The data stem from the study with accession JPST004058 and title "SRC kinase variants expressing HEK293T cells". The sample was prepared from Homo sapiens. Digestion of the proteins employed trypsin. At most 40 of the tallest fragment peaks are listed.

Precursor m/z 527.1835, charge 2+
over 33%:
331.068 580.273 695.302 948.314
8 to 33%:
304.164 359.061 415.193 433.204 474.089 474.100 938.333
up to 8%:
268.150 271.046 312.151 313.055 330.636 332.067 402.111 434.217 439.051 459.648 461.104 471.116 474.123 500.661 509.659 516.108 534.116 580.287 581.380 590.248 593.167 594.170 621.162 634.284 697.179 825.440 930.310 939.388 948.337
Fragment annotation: y2 (304.164); a2 (331.068); b2 (359.061); y3-H2O (415.193); y3 (433.204); b3 (474.089); y4 (580.273); a4 (593.167); b4 (621.162); y5 (695.302); y6 (938.333)
Best hit: DY[+79.9663]DFEER [99%]
Modified residues: phosphorylation on Y2
Error: +3.4 ppm
Explained intensity: 61%
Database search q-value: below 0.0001
Organism: Homo sapiens
Precursor neutral mass: 1052.352 Da
Order not fixed by the main ion series: E6-R7